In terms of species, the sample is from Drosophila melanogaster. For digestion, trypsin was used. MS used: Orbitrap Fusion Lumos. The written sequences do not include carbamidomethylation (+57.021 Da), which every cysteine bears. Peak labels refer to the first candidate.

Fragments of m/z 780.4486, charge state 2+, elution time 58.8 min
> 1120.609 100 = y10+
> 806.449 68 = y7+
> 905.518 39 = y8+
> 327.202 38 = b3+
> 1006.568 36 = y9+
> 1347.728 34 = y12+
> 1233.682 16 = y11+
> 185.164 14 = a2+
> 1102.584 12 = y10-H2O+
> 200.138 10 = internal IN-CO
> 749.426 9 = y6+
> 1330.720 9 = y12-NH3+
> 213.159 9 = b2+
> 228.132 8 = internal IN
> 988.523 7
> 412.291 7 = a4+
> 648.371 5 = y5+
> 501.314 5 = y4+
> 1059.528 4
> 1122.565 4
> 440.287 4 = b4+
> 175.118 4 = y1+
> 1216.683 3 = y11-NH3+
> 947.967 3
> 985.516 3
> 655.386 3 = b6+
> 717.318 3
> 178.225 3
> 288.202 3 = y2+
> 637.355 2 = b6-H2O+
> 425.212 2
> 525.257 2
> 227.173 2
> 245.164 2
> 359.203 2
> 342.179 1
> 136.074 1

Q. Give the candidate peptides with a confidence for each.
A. VININTVGTFNVIR
Certainty: 99%
Other possibilities: n/a

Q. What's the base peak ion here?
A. The peak at m/z 1120.609 comes from y10+, that is, the last 10 residues (NTVGTFNVIR), charge 1+.

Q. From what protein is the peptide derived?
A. 3-hydroxyacyl-CoA dehydrogenase type-2 (scu, O18404), residues 111 to 124.

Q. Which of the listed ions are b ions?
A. b2, b3, b4 and b6.